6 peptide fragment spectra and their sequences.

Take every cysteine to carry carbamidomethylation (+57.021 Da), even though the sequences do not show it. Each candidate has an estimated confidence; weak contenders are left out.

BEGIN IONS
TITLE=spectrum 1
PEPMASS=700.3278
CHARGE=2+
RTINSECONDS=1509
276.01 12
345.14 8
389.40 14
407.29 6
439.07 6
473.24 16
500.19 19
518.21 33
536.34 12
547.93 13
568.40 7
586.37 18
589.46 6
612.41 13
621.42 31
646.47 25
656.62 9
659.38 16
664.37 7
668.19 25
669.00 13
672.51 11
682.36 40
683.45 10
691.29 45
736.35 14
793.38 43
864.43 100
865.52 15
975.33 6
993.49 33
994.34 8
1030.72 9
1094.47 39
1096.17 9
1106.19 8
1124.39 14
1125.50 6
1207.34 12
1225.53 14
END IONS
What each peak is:
ion	m/z
y2 +TR	276.01
y3 +L	389.40
y4 +E	518.21
y5 +Q	646.47
y6 +M[Oxidation]	793.38
y7 +A	864.43
y8 +E	993.49
y9 +T	1094.47
y9^2	547.93
y10^2 +F	621.42
b4	407.29
b5 +E	536.34
b10	1124.39
b11 +T	1225.53
y4-18	500.19
y8-18	975.33
y10-18^2	612.41
b6-18	589.46
b7-18	736.35
b11-18	1207.34
precursor-18^2	691.29
y7+i	865.52
b10+i	1125.50
Candidate: TGFTEAM[Oxidation]QELTR
ID confidence: almost certain, 99%
Explained intensity: 70%
Bonds covered: 10 of 11
Residues whose order the peaks leave open: T1-G2

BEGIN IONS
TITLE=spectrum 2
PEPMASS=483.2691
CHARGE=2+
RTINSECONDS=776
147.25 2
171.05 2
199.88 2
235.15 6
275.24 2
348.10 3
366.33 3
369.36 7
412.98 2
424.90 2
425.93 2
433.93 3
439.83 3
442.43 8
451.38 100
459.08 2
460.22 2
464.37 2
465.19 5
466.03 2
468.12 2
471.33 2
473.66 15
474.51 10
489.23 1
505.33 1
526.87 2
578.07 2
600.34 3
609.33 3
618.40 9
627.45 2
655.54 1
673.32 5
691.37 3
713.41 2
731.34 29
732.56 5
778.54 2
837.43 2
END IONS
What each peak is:
ion	m/z
y2 +KK	275.24
y5 +ETI	618.40
y6 +L	731.34
y6^2	366.33
y7^2 +M[Oxidation]	439.83
b2 +SM[Oxidation]	235.15
b3 +L	348.10
b6 +ETI	691.37
y5-18	600.34
y6-18	713.41
b4-17	460.22
b6-18	673.32
Candidate: SM[Oxidation]LETIKK
ID confidence: almost certain, 99%
Explained intensity: 27%
Bonds covered: 4 of 7
Residues whose order the peaks leave open: E4-I6

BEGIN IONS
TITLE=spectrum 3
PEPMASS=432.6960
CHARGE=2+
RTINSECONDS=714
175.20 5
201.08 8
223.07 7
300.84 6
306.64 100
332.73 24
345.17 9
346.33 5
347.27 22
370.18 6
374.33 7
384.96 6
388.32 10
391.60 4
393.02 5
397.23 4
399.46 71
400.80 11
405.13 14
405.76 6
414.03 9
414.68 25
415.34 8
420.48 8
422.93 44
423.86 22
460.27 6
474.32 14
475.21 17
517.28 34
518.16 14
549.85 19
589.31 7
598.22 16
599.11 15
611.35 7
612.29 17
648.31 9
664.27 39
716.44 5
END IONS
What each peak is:
ion	m/z
y1 +R	175.20
y3 +GD	347.27
y4 +L	460.27
y5 +G	517.28
y6 +M[Oxidation]	664.27
y6^2	332.73
y7^2 +E	397.23
b2 +AE	201.08
b4 +M[Oxidation]G	405.13
y7-18^2	388.32
Candidate: AEM[Oxidation]GLGDR
ID confidence: almost certain, 99%
Explained intensity: 25%
Bonds covered: 6 of 7
Residues whose order the peaks leave open: G6-D7

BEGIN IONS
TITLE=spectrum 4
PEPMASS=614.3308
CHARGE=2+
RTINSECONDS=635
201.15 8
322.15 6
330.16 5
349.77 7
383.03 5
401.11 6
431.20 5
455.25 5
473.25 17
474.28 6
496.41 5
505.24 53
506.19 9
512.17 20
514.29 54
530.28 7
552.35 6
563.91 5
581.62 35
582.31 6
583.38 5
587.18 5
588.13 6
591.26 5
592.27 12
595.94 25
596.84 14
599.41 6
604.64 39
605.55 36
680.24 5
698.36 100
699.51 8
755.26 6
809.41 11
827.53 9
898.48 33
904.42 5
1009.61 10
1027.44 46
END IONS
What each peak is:
ion	m/z
y4	473.25
y6 +PQ	698.36
y6^2	349.77
y7 +E	827.53
y8 +A	898.48
y9 +E	1027.44
y9^2	514.29
y10^2 +V	563.91
b2 +TV	201.15
b3 +E	330.16
b4 +A	401.11
b5 +E	530.28
b7 +PQ	755.26
y4-18	455.25
y7-18	809.41
y9-18	1009.61
y9-18^2	505.24
b4-18	383.03
b5-18	512.17
y4+i	474.28
y6+i	699.51
Candidate: TVEAEPQPTKK
ID confidence: almost certain, 99%
Explained intensity: 64%
Bonds covered: 6 of 10
Residues whose order the peaks leave open: P6-Q7, P8-K11

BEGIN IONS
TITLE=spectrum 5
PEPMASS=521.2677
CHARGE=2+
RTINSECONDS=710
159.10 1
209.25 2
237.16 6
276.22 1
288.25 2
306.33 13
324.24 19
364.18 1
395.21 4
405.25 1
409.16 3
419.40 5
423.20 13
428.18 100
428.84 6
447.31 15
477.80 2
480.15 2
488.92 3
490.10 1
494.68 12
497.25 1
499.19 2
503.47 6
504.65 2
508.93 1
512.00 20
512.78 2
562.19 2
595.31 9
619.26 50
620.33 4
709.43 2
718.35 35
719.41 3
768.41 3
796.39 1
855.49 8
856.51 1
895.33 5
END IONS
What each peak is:
ion	m/z
y4	447.31
y5 +D	562.19
y6 +G	619.26
y7 +V	718.35
y8 +H	855.49
y8^2	428.18
y9^2 +V	477.80
b3 +SVH	324.24
b4 +V	423.20
b6 +GD	595.31
b9 +SNV	895.33
b3-18	306.33
a4	395.21
a8	768.41
precursor-18^2	512.00
y6+i	620.33
y7+i	719.41
y8+i	856.51
Candidate: SVHVGDSNVK
ID confidence: almost certain, 99%
Explained intensity: 82%
Bonds covered: 7 of 9
Residues whose order the peaks leave open: S7-V9

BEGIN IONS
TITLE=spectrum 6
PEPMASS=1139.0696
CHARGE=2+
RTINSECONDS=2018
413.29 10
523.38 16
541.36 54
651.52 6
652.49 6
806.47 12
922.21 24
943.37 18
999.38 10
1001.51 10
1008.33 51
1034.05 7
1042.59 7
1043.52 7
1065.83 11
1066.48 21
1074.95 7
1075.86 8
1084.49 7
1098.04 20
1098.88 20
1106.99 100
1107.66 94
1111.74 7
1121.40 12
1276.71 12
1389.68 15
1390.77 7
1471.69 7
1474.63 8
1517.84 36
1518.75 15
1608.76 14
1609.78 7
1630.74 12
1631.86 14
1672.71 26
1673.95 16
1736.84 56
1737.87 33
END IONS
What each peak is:
ion	m/z
y5	541.36
y7 +HQ	806.47
y8 +H	943.37
y9 +V	1042.59
y11 +FS	1276.71
y12 +L	1389.68
y14 +GA	1517.84
y15 +I	1630.74
y17^2 +VI	922.21
y19^2 +GD	1008.33
y20^2 +D	1065.83
b10	1001.51
b14	1471.69
b15 +H	1608.76
b16 +Q	1736.84
y5-18	523.38
y6-18	651.52
y10-18	1111.74
y12+i	1390.77
y14+i	1518.75
b15+i	1609.78
y15+i	1631.86
b16+i	1737.87
Candidate: M[Oxidation]DGDVIIGALFSVHHQPPAEK
ID confidence: almost certain, 99%
Explained intensity: 54%
Bonds covered: 12 of 20
Residues whose order the peaks leave open: G3-D4, V5-I6, G8-A9, F11-S12, P17-K21

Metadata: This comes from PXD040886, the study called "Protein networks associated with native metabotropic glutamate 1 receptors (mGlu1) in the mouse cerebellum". The sample was sourced from Mus musculus. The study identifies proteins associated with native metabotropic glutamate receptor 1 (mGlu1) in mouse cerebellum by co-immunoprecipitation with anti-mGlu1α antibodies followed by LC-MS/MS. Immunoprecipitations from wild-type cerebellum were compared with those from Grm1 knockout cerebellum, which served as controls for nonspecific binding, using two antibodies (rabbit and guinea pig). The peptides come from proteins digested with trypsin. Mass spectrometer LTQ Orbitrap, fragmentation CID. Fragment tolerance: 0.5 m/z.